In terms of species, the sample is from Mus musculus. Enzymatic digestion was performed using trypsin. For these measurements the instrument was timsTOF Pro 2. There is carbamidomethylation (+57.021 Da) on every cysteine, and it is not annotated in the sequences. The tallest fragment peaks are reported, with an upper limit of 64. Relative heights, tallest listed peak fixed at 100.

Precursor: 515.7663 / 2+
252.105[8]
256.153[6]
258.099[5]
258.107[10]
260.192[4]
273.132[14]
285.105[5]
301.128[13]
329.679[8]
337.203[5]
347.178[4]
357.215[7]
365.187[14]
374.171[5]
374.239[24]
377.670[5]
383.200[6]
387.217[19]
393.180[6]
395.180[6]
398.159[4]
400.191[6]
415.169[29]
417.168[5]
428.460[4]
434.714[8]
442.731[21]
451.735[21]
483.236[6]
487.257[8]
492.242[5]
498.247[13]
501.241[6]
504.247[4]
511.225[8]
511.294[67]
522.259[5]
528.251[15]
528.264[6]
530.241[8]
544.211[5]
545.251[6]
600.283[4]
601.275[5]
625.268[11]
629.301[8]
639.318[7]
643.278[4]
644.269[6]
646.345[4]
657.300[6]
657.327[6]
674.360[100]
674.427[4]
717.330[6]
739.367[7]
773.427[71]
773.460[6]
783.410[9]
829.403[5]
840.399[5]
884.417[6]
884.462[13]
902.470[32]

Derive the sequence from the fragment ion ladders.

The precursor ion at m/z 515.7663 carries charge 2+, so its neutral mass is 1029.518 Da.

y ions: C-terminus first, starting mass water plus a proton (19.018):
y2 260.192: +241.174 = a gap (could be K + L/I, in either order)
y3 374.239: +114.047 = N
y4 511.294: +137.055 = H
y5 674.360: +163.066 = Y
y6 773.427: +99.067 = V
y7 902.470: +129.043 = E
Beyond the last y ion, up to the whole peptide (MH+): 128.06 = a gap (could be Q, or A + G, in either order)

b series, read from the N-terminus, beginning at a proton (1.007):
b ion 258.107: +257.100 = a gap (could be A + W, or C(+57.02) + P, or E + Q, in either order)
b ion 657.300: +399.193 = residues not identified by this step
b ion 884.417: +227.117 = a gap (could be L/I + N, or Q + V, in either order)
From the end of the b ladder to the whole peptide (MH+, less water): 128.10 = K

b 884.417 plus y 260.192 differs from the neutral mass plus two protons by 113.08 = L/I

Putting the steps together: <128.06>EVYHNLK. This is not a full sequence. Mass does not tell L from I, so L stands for either.

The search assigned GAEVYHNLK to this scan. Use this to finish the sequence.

GA weighs 128.059, for the gap of 128.06.
Calculated mass 1029.524 Da; observed 1029.518 Da.

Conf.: very high, 99%
Peak annotations: y4²⁺ 256.153, b3 258.107, y2 260.192, internal-YH-CO 273.132, internal-YH 301.128, y3-NH3 357.215, y3 374.239, y6²⁺ 387.217, internal-YHN 415.169, y7-H2O²⁺ 442.731, y7²⁺ 451.735, y8²⁺ 487.257, y4 511.294, internal-YHNL 528.251, a6 629.301, b6 657.300, y5-NH3 657.327, y5 674.360, y6 773.427, b8 884.417, y7-H2O 884.462, y7 902.470